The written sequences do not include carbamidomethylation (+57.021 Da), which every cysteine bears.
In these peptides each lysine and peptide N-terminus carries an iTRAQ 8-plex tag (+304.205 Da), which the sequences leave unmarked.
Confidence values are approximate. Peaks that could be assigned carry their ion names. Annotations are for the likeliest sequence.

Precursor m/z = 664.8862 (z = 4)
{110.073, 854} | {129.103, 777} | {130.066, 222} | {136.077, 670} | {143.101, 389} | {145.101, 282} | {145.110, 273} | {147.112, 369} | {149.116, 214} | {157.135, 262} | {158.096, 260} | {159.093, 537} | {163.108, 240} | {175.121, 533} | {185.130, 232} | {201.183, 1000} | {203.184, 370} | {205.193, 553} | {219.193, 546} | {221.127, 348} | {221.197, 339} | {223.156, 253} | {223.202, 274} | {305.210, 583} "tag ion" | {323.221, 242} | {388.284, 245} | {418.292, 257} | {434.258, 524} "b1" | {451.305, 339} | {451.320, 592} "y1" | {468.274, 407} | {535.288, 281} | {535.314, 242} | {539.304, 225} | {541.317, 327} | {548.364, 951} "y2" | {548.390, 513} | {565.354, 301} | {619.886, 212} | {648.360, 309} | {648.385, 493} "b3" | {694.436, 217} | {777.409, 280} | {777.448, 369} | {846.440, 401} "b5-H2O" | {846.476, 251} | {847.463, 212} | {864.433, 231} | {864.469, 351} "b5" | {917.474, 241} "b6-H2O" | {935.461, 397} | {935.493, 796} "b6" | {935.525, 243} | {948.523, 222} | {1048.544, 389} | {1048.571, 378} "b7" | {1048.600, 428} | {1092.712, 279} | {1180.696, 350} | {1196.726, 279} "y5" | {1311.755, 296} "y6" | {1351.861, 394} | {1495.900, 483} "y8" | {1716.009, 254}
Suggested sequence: ETLESALIALDSEKPK (prob. 0.90)
Precursor error: -11.5 ppm
Matched intensity: 26%
Cleavages seen: 10 of 15
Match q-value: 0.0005
From protein: Euchromatic histone lysine methyltransferase 1 (EHMT1, A0ABI8AMK4)
Residues: 738-753
Neutral mass: 2655.516 Da

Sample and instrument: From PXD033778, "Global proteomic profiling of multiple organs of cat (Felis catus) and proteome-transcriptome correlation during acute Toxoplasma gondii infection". In terms of species, the sample is from Felis catus. The sample was digested using trypsin. Acquisition instrument: TripleTOF 5600.